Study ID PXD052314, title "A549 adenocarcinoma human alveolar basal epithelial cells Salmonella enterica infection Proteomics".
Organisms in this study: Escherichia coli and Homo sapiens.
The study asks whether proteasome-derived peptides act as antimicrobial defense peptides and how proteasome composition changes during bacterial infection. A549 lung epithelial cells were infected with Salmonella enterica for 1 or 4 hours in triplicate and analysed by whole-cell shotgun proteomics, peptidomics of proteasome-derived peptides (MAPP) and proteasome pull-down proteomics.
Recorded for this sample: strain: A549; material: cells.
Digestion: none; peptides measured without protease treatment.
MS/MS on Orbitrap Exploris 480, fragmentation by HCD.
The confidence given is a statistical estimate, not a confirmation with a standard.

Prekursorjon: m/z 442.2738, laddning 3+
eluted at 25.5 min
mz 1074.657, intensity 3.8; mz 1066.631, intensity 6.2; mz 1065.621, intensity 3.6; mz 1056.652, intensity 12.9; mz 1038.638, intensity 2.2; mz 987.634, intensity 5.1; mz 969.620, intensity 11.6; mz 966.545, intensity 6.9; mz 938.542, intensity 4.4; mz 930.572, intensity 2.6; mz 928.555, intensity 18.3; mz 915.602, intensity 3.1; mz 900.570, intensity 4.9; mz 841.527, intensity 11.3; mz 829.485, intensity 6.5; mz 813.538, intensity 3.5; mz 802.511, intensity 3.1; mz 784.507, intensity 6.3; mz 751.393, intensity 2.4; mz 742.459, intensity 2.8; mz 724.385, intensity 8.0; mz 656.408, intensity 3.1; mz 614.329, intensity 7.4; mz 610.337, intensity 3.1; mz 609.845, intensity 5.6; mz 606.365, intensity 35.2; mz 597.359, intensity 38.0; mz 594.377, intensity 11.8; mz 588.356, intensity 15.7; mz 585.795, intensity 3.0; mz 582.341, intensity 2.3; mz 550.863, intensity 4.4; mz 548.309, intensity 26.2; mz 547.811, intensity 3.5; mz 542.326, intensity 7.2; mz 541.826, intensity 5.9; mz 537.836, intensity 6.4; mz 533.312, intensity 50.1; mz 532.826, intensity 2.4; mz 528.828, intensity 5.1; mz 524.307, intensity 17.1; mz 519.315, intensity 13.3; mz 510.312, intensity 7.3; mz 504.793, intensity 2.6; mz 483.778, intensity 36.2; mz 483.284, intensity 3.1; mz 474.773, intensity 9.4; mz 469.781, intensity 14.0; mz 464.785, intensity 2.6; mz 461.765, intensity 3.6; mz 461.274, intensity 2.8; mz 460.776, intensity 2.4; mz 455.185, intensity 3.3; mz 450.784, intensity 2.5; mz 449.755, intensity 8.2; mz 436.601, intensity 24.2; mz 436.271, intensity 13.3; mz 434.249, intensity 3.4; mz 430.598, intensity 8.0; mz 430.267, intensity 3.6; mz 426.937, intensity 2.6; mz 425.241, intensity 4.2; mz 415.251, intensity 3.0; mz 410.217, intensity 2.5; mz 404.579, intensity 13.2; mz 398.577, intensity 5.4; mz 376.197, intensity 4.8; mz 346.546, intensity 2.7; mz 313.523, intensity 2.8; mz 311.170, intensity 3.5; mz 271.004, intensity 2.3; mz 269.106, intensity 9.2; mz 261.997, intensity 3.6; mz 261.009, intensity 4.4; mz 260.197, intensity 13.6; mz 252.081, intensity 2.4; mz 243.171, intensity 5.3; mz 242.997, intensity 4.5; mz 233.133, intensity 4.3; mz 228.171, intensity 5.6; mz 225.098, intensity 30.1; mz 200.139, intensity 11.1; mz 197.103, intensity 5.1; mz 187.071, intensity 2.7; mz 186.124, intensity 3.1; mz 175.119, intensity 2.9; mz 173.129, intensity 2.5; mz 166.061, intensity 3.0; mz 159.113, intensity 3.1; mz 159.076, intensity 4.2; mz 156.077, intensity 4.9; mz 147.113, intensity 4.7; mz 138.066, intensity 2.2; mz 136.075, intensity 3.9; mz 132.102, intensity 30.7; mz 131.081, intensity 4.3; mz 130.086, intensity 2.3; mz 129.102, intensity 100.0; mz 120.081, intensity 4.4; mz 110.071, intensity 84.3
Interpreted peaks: imm. H 110.07 | y1 132.10 | int GK 186.12 | a2 197.10 | b2 225.10 | int VK 228.17 | y2-NH3 243.17 | y2 260.20 | b4 410.22 | b8-H2O++ 425.24 | b8++ 434.25 | precursor-H2O+++ 436.27 | precursor-NH3+++ 436.60 | b9-H2O++ 474.77 | b9++ 483.78 | b10-H2O++ 524.31 | b10++ 533.31 | y10++ 550.86 | b11-H2O++ 588.36 | y11++ 594.38 | b11++ 597.36 | b6 610.34 | y8 915.60 | b9 966.55 | b10 1065.62
Match: HSGKSIRTVVKI (confident, 99%)
PTMs: none
Chemical formula: C58H105N19O16
Precursor mass error: +0.7 ppm
Cleavages seen: 8 of 11
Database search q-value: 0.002
Order not shown by the fragments: G3-K4, S5-I6, R7-T8